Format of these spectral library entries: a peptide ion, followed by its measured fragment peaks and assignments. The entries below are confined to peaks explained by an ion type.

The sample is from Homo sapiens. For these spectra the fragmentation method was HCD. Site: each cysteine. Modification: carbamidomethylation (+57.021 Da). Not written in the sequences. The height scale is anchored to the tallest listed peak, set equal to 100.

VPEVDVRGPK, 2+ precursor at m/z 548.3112
129.104 1 y1-18
169.135 7 a2
197.130 8 b2
199.108 9 int PE-28
227.104 14 int PE
301.187 1 y3
326.172 8 b3
385.730 4 y7(2+)
441.197 1 int PEVD
450.252 3 y8(2+)
457.292 1 y4
489.773 1 y9-18(2+)
490.268 2 y9-17(2+)
498.779 100 y9(2+)
540.270 1 b5
556.358 10 y5
671.386 12 y6
770.455 16 y7
899.498 18 y8
996.551 8 y9
Probability correct: 0.99